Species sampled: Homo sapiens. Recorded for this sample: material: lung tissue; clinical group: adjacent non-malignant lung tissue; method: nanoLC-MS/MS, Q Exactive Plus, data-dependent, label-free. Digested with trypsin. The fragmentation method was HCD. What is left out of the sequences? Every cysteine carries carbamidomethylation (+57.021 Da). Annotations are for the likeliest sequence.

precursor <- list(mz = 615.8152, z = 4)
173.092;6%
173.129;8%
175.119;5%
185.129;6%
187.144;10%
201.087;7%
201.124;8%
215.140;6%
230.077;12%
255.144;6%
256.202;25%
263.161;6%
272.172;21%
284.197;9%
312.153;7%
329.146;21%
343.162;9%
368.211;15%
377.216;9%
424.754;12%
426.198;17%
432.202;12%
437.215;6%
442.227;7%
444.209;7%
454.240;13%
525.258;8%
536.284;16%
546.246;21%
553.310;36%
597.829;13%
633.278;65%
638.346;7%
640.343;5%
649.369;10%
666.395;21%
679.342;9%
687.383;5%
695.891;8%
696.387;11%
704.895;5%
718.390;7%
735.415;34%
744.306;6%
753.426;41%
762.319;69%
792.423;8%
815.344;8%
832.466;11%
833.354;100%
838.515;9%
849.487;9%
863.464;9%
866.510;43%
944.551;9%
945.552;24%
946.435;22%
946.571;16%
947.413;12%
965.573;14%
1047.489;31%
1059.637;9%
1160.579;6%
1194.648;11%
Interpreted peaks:
  175.119 y1
  255.144 y2-NH3
  272.172 y2
  329.146 int. VND
  343.162 int. NDL
  432.202 y3
  442.227 int. IVND
  444.209 int. NDLT
  546.246 y4
  633.278 y5
  744.306 y6-H2O
  762.319 y6
  815.344 y7-H2O
  833.354 y7
  946.435 y8
  1047.489 y9
  1160.579 y10
Hits:
#1 [+42.0106]-M[+15.9949]RDVVLSIVNDLTIAESNCPR [0.90]
Formula: C102H174N30O36S2
Error: +6.8 ppm
Backbone bonds with an ion: 10 of 20
Organism: Homo sapiens
Residues the ladder does not order: M1-D11